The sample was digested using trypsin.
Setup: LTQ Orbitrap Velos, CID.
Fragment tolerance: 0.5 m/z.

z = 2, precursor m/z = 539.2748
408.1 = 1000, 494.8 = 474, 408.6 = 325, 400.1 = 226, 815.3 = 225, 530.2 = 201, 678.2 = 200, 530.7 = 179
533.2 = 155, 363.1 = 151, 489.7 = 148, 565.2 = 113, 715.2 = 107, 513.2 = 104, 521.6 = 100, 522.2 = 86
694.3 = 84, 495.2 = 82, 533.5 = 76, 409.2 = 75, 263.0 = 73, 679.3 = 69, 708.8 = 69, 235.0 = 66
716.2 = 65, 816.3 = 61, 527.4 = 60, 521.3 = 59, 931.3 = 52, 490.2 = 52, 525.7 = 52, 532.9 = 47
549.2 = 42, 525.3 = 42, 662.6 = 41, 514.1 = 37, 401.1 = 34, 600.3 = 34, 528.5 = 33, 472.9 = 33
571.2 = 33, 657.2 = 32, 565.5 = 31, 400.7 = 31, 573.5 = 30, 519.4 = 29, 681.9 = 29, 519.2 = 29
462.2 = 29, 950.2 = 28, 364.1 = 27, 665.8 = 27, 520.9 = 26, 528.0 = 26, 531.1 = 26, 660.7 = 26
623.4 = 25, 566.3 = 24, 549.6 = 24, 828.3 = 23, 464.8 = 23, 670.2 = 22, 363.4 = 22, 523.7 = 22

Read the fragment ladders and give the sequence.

The precursor sits at m/z 539.2748 with charge 2+, so the neutral mass is 1076.535 Da.

Stepping through the y ions from the C-terminus, beginning from water plus a proton (19.018):
y? 363.1: +344.1 = a gap that this step does not resolve
y? 565.2: +202.1 = a gap, perhaps A + M, or C + V, or D + S, or T + T
y? 678.2: +113.0 = L/I
y? 815.3: +137.1 = H
How far from the last y ion to MH+? 262.2 = a gap, perhaps D + F, or D + M(+15.99), or M + M, or V + Y

b ions: N-terminus first, starting mass one proton (1.007):
b2 263.0: +262.0 = a gap, perhaps D + F, or D + M(+15.99), or M + M, or V + Y
b3 400.1: +137.1 = H
b4 513.2: +113.1 = L/I
b5 600.3: +87.1 = S
b6 715.2: +114.9 = D
b7 828.3: +113.1 = L/I
b8 931.3: +103.0 = C
MH+ minus water minus the last b ion: 128.2 = K/Q

That gives <gap 262.0>HLSDLC(K/Q); these steps do not settle the rest. Read L as L or I.

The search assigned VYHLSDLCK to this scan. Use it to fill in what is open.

VY accounts for the 262.0 gap (calc. 262.132).
Whole peptide: calculated 1076.532 Da, measured 1076.535.

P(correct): 0.99
Fragment assignments: 408.1 = y7 2+, 400.1 = b3, 815.3 = y7, 530.2 = precursor-H2O 2+, 678.2 = y6, 363.1 = y3, 489.7 = y8 2+, 565.2 = y5, 715.2 = b6, 513.2 = b4, 495.2 = b4-H2O, 263.0 = b2, 679.3 = y6 M+1, 235.0 = a2, 716.2 = b6 M+1, 816.3 = y7 M+1, 931.3 = b8, 514.1 = b4 M+1, 600.3 = b5, 828.3 = b7